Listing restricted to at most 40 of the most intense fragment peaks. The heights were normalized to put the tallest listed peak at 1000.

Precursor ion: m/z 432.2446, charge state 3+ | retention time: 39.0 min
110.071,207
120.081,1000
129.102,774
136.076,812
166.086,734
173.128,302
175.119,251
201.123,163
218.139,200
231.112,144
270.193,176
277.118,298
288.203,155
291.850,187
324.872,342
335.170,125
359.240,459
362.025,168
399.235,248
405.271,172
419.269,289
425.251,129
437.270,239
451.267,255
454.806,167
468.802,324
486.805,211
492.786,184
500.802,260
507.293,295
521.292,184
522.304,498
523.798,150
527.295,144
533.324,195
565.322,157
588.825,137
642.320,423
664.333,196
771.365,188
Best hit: RLKEKM[Oxidation]VVEF (90%)
Mass error: +0.4 ppm
Explained intensity: 25%
Backbone bonds with an ion: 4 of 9
Protein match: V-type proton ATPase subunit d 1 (ATP6V0D1, P61421)
Location: 73-82
Organism: Homo sapiens
Precursor neutral mass: 1293.712 Da
Order not fixed by the main ion series: R1-L2, K3-V7
Annotation: {"Imm-F": 120.081, "y1": 166.086, "b2": 270.193, "y2-H2O": 277.118, "b7(2+)": 451.267, "b8(2+)": 500.802, "b9(2+)": 565.322}

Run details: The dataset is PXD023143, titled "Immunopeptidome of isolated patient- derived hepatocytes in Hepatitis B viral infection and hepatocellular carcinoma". Taxonomy: Homo sapiens. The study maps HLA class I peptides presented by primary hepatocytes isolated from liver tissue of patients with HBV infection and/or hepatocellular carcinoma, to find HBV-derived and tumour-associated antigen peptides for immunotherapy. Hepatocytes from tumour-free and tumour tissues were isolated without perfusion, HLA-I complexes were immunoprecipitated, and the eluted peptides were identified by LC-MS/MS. Prep note: protease digestion skipped. Spectra from Orbitrap Fusion Lumos, fragmentation method HCD.